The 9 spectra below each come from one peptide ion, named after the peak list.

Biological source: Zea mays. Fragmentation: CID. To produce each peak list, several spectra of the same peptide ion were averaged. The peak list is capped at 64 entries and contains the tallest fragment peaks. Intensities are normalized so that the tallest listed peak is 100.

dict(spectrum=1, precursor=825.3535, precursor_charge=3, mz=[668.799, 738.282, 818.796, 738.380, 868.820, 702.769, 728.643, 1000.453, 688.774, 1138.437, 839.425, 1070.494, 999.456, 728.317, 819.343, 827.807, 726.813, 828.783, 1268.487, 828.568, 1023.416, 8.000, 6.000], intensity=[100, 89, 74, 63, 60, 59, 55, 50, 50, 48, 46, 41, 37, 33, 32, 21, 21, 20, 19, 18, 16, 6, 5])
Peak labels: 738.38 [y6]; 839.43 [y7 +T]; 999.46 [y8 +C[Carbamidomethyl]]; 1070.49 [y9 +A]; 668.80 [y11++ +EH]; 1023.42 [b8]; 1138.44 [b9 +D]; 702.77 [b11++ +EH]; 738.28 [b12++ +A]; 868.82 [b14++ +C[Carbamidomethyl]T]; 819.34 [precursor-H2O+++]
Possible identities: {"YETRPTC[Carbamidomethyl]DDEHAC[Carbamidomethyl]TPSEHLR": "very likely"}
Modified residues: carbamidomethylation on C7 and carbamidomethylation on C13
Calculated monoisotopic mass: 2473.0387 Da
Share of listed intensity explained: 61%

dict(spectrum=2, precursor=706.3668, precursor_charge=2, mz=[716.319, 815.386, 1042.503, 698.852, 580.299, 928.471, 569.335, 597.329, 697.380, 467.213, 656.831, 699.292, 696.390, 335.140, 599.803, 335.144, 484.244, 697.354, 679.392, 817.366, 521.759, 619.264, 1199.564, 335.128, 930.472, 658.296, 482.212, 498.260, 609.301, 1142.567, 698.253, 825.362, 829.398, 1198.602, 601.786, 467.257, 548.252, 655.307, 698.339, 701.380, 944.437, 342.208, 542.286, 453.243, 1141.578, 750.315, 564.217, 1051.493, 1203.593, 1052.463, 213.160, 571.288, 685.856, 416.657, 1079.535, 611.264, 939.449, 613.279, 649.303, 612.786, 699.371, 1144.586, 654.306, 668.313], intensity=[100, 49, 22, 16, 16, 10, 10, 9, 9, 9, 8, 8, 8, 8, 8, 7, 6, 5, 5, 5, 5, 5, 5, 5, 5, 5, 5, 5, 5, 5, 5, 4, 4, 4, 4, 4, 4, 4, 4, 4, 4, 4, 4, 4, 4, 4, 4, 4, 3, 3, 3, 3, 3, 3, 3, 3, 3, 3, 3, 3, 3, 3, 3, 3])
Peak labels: 335.14 [y2 +C[Carbamidomethyl]R]; 482.21 [y3 +F]; 619.26 [y4 +H]; 716.32 [y5 +P]; 815.39 [y6 +V]; 928.47 [y7 +I]; 1042.50 [y8 +N]; 521.76 [y8++]; 1141.58 [y9 +V]; 571.29 [y9++]; 1198.60 [y10 +G]; 599.80 [y10++]; 656.83 [y11++ +N]; 484.24 [b5]; 597.33 [b6 +I]; 696.39 [b7 +V]; 699.29 [y5-NH3]; 467.21 [b5-NH3]; 580.30 [b6-NH3]; 569.34 [a6]; 697.35 [precursor-H2O++]; 213.16 [internal IV]; 1142.57 [y9 iso1]
Possible identities: {"VNGVNIVPHFC[Carbamidomethyl]R": "near certain"}
Modified residues: carbamidomethylation on C11
Calculated monoisotopic mass: 1410.7190 Da
Share of listed intensity explained: 63%

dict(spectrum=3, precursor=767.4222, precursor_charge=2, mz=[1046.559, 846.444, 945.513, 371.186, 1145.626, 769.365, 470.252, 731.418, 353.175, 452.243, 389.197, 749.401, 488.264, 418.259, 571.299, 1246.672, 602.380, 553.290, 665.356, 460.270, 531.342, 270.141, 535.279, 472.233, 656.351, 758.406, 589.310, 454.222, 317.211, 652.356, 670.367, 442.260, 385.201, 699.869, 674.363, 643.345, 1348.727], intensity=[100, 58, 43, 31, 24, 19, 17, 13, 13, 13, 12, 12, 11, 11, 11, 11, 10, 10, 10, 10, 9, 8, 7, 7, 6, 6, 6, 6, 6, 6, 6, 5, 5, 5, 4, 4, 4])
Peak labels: 317.21 [y3 +GLK]; 418.26 [y4 +T]; 531.34 [y5 +L]; 602.38 [y6 +A]; 731.42 [y7 +E]; 846.44 [y8 +D]; 945.51 [y9 +V]; 1046.56 [y10 +T]; 1145.63 [y11 +V]; 1246.67 [y12 +T]; 674.36 [y13++ +T]; 389.20 [b4]; 488.26 [b5 +V]; 589.31 [b6 +T]; 665.36 [y13-H2O++]; 270.14 [b3-H2O]; 371.19 [b4-H2O]; 470.25 [b5-H2O]; 571.30 [b6-H2O]; 670.37 [b7-H2O]; 460.27 [a5]; 758.41 [precursor-H2O++]
Possible identities: {"VSTTVTVDEALTGLK": "near certain"}
Modified residues: none
Calculated monoisotopic mass: 1532.8298 Da
Share of listed intensity explained: 78%

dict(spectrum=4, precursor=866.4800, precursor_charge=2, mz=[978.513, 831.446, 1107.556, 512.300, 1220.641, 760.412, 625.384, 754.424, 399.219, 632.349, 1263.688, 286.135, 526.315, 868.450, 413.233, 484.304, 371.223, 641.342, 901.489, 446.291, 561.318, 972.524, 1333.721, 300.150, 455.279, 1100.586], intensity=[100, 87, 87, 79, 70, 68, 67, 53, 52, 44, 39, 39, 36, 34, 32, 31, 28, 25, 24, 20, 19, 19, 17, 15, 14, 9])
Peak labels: 446.29 [y4]; 561.32 [y5 +D]; 632.35 [y6 +A]; 760.41 [y7 +Q]; 831.45 [y8 +A]; 978.51 [y9 +F]; 1107.56 [y10 +E]; 1220.64 [y11 +L]; 1333.72 [y12 +L]; 286.14 [b3 +VAD]; 399.22 [b4 +L]; 512.30 [b5 +L]; 625.38 [b6 +L]; 754.42 [b7 +E]; 901.49 [b8 +F]; 972.52 [b9 +A]; 1100.59 [b10 +Q]; 371.22 [a4]; 484.30 [a5]; 300.15 [internal ADL]; 413.23 [internal ADLL]; 455.28 [internal DLLL]
Possible identities: {"VADLLLEFAQADTVVK": "near certain"}
Modified residues: none
Calculated monoisotopic mass: 1730.9455 Da
Share of listed intensity explained: 88%

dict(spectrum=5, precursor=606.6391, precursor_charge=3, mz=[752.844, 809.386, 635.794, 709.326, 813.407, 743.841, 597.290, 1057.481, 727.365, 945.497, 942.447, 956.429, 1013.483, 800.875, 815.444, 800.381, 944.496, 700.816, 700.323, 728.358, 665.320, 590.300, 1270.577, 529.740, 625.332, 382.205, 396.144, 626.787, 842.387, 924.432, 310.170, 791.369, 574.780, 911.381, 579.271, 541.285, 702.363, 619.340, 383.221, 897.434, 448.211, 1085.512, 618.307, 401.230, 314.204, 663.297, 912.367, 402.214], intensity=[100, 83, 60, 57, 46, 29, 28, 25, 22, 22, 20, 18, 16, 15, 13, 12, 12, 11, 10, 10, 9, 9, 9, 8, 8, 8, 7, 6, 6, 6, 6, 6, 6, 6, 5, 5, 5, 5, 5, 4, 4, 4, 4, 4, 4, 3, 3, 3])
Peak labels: 590.30 [y5]; 727.37 [y6 +H]; 842.39 [y7 +D]; 956.43 [y8 +N]; 1057.48 [y9 +T]; 1270.58 [y12 +GGV]; 635.79 [y12++]; 709.33 [y13++ +F]; 752.84 [y14++ +S]; 809.39 [y15++ +I]; 314.20 [b3 +TVI]; 401.23 [b4 +S]; 800.88 [b15++]; 626.79 [y12-H2O++]; 700.32 [y13-H2O++]; 700.82 [y13-NH3++]; 743.84 [y14-H2O++]; 800.38 [y15-H2O++]; 383.22 [b4-H2O]; 728.36 [y6 iso1]
Possible identities: {"TVISFGGVTNDHKDEAK": "near certain"}
Modified residues: none
Calculated monoisotopic mass: 1816.8955 Da
Share of listed intensity explained: 64%

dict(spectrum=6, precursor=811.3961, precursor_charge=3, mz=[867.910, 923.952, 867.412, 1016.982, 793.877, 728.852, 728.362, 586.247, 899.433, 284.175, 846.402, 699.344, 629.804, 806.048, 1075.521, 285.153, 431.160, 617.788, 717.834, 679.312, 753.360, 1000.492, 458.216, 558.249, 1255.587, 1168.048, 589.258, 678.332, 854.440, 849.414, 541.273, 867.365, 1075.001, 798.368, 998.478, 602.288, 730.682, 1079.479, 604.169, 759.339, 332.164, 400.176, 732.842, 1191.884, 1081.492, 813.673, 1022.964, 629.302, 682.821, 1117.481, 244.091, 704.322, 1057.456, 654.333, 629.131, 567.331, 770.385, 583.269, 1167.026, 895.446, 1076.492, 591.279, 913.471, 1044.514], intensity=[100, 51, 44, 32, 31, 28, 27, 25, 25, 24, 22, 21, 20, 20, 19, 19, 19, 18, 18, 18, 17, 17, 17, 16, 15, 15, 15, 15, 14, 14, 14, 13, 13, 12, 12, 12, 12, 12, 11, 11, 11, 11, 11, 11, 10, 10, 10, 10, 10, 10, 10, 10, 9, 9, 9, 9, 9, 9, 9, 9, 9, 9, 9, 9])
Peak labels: 284.18 [y2 +HK]; 770.39 [y7]; 899.43 [y8 +E]; 998.48 [y9 +V]; 1255.59 [y12 +GEA]; 728.36 [y14++ +TV]; 793.88 [y15++ +M]; 867.41 [y16++ +F]; 923.95 [y17++ +I]; 1016.98 [y18++ +W]; 1167.03 [y21++ +GQD]; 285.15 [b3 +VGQ]; 400.18 [b4 +D]; 586.25 [b5 +W]; 699.34 [b6 +I]; 846.40 [b7 +F]; 753.36 [y7-NH3]; 591.28 [y11-NH3++]; 332.16 [internal MTV]; 728.85 [y14++ iso1]
Possible identities: {"VGQDWIFMTVGEAVEAC[Carbamidomethyl]LAAHK": "near certain"}
Modified residues: carbamidomethylation on C17
Calculated monoisotopic mass: 2431.1664 Da
Share of listed intensity explained: 41%

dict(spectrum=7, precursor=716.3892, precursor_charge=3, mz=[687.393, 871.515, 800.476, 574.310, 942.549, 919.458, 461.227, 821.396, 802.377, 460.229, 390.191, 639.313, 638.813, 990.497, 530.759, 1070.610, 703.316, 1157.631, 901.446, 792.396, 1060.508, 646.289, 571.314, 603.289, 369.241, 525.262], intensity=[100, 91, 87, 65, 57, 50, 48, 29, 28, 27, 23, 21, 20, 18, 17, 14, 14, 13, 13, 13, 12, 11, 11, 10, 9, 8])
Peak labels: 390.19 [y4]; 461.23 [y5 +A]; 574.31 [y6 +L]; 687.39 [y7 +I]; 800.48 [y8 +I]; 871.52 [y9 +A]; 942.55 [y10 +A]; 1070.61 [y11 +Q]; 1157.63 [y12 +S]; 919.46 [b9]; 990.50 [b10 +A]; 646.29 [b6-H2O]; 703.32 [b7-H2O]; 802.38 [b8-H2O]; 901.45 [b9-H2O]; 369.24 [internal AAII]
Possible identities: {"VGTVC[Carbamidomethyl]FGVVASQAAIILAGGEK": "very likely"}
Modified residues: carbamidomethylation on C5
Calculated monoisotopic mass: 2146.1456 Da
Share of listed intensity explained: 79%

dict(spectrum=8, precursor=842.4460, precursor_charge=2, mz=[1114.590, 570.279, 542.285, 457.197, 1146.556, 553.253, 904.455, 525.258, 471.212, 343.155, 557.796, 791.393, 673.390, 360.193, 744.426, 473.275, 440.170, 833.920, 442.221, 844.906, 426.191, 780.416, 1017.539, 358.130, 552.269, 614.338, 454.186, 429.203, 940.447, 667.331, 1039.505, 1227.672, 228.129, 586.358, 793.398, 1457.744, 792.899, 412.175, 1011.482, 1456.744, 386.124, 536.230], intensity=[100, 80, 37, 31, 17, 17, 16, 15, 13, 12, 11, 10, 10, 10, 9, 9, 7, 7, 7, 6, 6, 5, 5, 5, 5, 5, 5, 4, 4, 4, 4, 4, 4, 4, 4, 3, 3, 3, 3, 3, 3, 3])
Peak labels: 360.19 [y3 +GQR]; 473.28 [y4 +I]; 586.36 [y5 +I]; 673.39 [y6 +S]; 744.43 [y7 +A]; 904.46 [y8 +C[Carbamidomethyl]]; 1017.54 [y9 +I]; 1114.59 [y10 +P]; 557.80 [y10++]; 1227.67 [y11 +I]; 614.34 [y11++]; 1456.74 [y13 +DN]; 792.90 [y14++ +Q]; 228.13 [b2 +VQ]; 343.16 [b3 +D]; 457.20 [b4 +N]; 570.28 [b5 +I]; 667.33 [b6 +P]; 780.42 [b7 +I]; 940.45 [b8 +C[Carbamidomethyl]]; 1011.48 [b9 +A]; 440.17 [b4-NH3]; 552.27 [b5-H2O]; 553.25 [b5-NH3]; 429.20 [a4]; 542.29 [a5]; 833.92 [precursor-NH3++]; 358.13 [internal QDN]; 471.21 [internal QDNI]; 793.40 [y14++ iso1]; 1457.74 [y13 iso1]
Possible identities: {"VQDNIPIC[Carbamidomethyl]ASIIGQR": "near certain"}
Modified residues: carbamidomethylation on C8
Calculated monoisotopic mass: 1682.8774 Da
Share of listed intensity explained: 85%

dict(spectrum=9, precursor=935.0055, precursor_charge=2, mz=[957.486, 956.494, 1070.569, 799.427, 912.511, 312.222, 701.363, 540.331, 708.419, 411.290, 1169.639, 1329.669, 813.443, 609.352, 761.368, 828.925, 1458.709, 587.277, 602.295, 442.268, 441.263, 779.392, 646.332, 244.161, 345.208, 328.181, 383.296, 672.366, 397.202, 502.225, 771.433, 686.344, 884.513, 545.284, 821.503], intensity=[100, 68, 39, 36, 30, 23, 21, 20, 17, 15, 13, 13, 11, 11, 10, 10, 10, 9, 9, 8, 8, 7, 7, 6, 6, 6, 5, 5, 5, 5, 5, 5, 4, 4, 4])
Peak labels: 244.16 [y2 +PK]; 345.21 [y3 +T]; 545.28 [y5 +EA]; 646.33 [y6 +T]; 761.37 [y7 +N[Deamidated]]; 957.49 [y9 +PV]; 1070.57 [y10 +L]; 1169.64 [y11 +V]; 1329.67 [y12 +C[Carbamidomethyl]]; 1458.71 [y13 +E]; 779.39 [y14++ +V]; 828.93 [y15++ +V]; 312.22 [b3 +VIV]; 411.29 [b4 +V]; 540.33 [b5 +E]; 799.43 [b7 +C[Carbamidomethyl]V]; 912.51 [b8 +L]; 328.18 [y3-NH3]; 383.30 [a4]; 771.43 [a7]; 884.51 [a8]; 441.26 [internal IVVE]; 502.23 [internal EC[Carbamidomethyl]VL]
Possible identities: {"VIVVEC[Carbamidomethyl]VLPVN[Deamidated]TEATPK": "near certain"}
Modified residues: carbamidomethylation on C6 and deamidation on N11
Calculated monoisotopic mass: 1867.9965 Da
Share of listed intensity explained: 69%